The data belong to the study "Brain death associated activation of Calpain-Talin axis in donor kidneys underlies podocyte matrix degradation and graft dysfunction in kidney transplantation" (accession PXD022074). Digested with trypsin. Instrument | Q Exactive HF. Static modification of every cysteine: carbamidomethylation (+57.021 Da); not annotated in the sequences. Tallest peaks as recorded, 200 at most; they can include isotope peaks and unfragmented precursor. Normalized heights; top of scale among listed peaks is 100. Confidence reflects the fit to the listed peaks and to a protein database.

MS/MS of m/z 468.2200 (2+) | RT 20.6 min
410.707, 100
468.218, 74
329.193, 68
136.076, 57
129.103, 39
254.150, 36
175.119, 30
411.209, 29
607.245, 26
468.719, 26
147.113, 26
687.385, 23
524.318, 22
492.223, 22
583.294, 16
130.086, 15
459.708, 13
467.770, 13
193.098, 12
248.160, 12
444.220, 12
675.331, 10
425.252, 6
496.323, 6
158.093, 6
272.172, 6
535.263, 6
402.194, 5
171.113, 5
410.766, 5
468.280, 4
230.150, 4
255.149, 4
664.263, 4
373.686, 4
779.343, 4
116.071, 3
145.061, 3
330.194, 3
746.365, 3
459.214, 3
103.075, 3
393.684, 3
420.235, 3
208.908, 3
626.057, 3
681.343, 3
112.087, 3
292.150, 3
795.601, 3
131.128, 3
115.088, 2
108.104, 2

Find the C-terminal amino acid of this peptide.
Arginine, symbol R.

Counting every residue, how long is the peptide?
8 residues in total.

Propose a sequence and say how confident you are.
DGYRDGPR
Est. probability: 99%

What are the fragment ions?
R-NH3 immonium 112.087
Y immonium 136.076
a2 145.061
y1-NH3 158.093
y1 175.119
y2 272.172
y5-NH3^2 292.150
y3 329.193
y3 iso1 330.194
y6-NH3^2 373.686
y7-NH3^2 402.194
y7^2 410.707
y7^2 iso1 411.209
y4 444.220
precursor-H2O^2 459.214
precursor-NH3^2 459.708
precursor^2 468.218
precursor^2 iso1 468.719
b4 492.223
y5-NH3 583.294
b5 607.245
b6 664.263
y6-NH3 746.365